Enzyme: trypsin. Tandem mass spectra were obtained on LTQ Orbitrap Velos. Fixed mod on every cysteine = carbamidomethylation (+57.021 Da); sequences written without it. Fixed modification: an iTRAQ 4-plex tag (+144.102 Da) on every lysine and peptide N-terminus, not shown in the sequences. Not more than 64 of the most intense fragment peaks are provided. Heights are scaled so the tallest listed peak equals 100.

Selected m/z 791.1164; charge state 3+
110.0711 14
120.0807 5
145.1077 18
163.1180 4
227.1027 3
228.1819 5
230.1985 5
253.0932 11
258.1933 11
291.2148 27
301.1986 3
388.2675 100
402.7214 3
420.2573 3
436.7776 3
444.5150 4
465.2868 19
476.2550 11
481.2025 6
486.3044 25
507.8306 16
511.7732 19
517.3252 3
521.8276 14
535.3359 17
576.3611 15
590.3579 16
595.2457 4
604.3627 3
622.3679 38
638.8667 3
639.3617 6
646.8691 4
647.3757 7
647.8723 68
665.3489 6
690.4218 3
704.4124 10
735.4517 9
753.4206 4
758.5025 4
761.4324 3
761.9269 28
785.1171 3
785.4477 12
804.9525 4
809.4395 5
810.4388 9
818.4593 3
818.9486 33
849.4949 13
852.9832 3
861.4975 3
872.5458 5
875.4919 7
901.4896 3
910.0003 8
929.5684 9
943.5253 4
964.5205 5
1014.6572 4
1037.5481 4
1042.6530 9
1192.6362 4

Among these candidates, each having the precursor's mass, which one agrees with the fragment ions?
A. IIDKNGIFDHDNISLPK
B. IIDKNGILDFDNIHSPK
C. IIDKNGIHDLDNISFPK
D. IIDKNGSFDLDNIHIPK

Choice C, IIDKNGIHDLDNISFPK.

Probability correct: 99%
Ion assignments: imm H = 110.0711, imm F = 120.0807, tag ion = 145.1077, a1 = 230.1985, internal HD = 253.0932, b1 = 258.1933, y1 = 291.2148, y2 = 388.2675, b5 2+ = 436.7776, b6 2+ = 465.2868, internal HDLD = 481.2025, b3 = 486.3044, y3-H2O = 517.3252, b7 2+ = 521.8276, y3 = 535.3359, b8 2+ = 590.3579, y4-H2O = 604.3627, y4 = 622.3679, b9-H2O 2+ = 638.8667, b9-NH3 2+ = 639.3617, b9 2+ = 647.8723, y10 2+ = 665.3489, b10 2+ = 704.4124, y5 = 735.4517, b11-NH3 2+ = 753.4206, b4 = 758.5025, b11 2+ = 761.9269, p-H2O 3+ = 785.1171, p-NH3 3+ = 785.4477, b12-NH3 2+ = 810.4388, b12 2+ = 818.9486, y6 = 849.4949, b5 = 872.5458, b13 2+ = 875.4919, b14-H2O 2+ = 910.0003, b6 = 929.5684, y14 2+ = 943.5253, y7 = 964.5205, a7 = 1014.6572, b7 = 1042.6530, y9 = 1192.6362